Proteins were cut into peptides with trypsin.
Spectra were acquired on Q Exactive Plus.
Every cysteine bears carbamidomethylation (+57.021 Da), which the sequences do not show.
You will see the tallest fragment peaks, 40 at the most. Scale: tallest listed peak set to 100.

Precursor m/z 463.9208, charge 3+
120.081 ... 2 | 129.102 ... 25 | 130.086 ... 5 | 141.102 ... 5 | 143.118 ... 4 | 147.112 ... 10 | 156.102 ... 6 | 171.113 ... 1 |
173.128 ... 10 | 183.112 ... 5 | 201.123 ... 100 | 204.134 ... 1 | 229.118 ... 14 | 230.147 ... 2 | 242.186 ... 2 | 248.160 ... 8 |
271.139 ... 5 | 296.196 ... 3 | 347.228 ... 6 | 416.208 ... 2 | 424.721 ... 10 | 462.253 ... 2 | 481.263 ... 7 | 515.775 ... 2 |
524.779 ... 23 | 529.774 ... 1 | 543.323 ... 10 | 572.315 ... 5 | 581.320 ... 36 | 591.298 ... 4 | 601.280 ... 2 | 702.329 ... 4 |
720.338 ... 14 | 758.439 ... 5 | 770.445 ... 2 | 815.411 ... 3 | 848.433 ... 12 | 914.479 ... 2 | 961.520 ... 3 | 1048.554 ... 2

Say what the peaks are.
129.10 y1-18
130.09 y1-17
147.11 y1
201.12 a2
229.12 b2
230.15 y2-18
242.19 internal LK
248.16 y2
347.23 y3
416.21 y7-17(2+)
424.72 y7(2+)
462.25 y4
481.26 y8(2+)
515.78 y9-18(2+)
524.78 y9(2+)
572.32 y10-18(2+)
581.32 y10(2+)
591.30 y5
702.33 y6-18
720.34 y6
848.43 y7
961.52 y8
1048.55 y9

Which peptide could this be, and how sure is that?
DILSLKEEDVTK
How sure: 0.99

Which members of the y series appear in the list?
y1, y2, y3, y4, y5, y6, y7, y8, y9 and y10.

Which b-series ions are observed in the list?
b2.

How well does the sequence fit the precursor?
Since the calculated m/z is 463.9206, the error works out to +0.5 ppm.